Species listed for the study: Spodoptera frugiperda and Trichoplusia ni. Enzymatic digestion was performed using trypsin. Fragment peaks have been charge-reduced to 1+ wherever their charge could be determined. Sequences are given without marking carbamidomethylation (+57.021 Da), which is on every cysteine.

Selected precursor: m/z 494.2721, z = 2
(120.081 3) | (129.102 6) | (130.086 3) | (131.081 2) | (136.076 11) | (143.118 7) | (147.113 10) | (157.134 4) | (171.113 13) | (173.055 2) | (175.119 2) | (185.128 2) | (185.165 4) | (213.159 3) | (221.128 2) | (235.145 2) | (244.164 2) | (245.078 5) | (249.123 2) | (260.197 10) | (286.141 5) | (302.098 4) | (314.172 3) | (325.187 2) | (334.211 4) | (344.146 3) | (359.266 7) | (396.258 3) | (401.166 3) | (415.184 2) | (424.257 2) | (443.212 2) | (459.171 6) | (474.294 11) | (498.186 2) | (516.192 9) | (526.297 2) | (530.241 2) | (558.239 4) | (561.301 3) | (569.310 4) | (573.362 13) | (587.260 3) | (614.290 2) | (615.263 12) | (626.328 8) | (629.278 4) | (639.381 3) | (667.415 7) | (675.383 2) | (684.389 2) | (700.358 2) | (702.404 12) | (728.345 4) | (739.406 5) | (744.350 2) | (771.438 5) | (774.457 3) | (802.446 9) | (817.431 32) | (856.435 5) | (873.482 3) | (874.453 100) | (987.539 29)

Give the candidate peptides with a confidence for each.
  LGDEVDVIK - 99%

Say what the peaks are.
y1 at 147.113, y2 at 260.197, y3 at 359.266, y4 at 474.294, y5 at 573.362, y6 at 702.404, y7 at 817.431, y8 at 874.453, b2 at 171.113, b3 at 286.141, b4 at 415.184, b6 at 629.278, b7 at 728.345, y1-H2O at 129.102, y1-NH3 at 130.086, y6-H2O at 684.389, y8-H2O at 856.435, a2 at 143.118, p at 987.539, int GD at 173.055, int VI-CO at 185.165, int VI at 213.159, int DE at 245.078, int GDE at 302.098, int VDV at 314.172, int DEV at 344.146, int GDEV at 401.166, int EVDV at 443.212, int DEVD at 459.171